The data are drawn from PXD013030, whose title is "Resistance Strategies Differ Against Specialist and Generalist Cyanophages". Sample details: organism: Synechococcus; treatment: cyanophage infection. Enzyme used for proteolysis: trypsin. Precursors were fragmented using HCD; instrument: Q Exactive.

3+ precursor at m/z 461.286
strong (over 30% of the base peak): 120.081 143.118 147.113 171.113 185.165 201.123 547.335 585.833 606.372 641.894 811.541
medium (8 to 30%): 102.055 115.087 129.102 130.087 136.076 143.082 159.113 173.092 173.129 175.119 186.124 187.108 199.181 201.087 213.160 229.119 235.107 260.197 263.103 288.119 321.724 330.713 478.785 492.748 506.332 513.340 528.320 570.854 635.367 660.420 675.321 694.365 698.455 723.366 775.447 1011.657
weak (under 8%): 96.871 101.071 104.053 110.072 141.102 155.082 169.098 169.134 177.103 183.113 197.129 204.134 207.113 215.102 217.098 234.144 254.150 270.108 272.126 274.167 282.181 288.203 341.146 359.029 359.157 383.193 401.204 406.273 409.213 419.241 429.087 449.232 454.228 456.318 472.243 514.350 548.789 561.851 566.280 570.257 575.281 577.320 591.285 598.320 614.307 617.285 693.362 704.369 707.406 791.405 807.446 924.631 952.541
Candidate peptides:
1. VAAESILK(+57.02)GPVIK [90%]
PTMs: carbamidomethylation on K8
Formula: C63H112N16O18
Calculated mass: 1380.8341 Da
Explained intensity: 37%
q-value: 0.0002
Fragment matches: 147.113 is y(1), 260.197 is y(2), 456.318 is y(4), 513.340 is y(5), 698.455 is y(6), 811.541 is y(7), 406.273 is y(7)++, 924.631 is y(8), 1011.657 is y(9), 506.332 is y(9)++, 570.854 is y(10)++, 606.372 is y(11)++, 641.894 is y(12)++, 171.113 is b(2), 129.102 is y(1)-H2O, 130.087 is y(1)-NH3, 561.851 is y(10)-H2O++, 143.118 is a(2), 254.150 is GPV internal, 270.108 is AES-H2O internal, 272.126 is AAE internal, 288.119 is AES internal, 359.157 is AAES internal, 401.204 is AESI internal, 102.055 is imm. E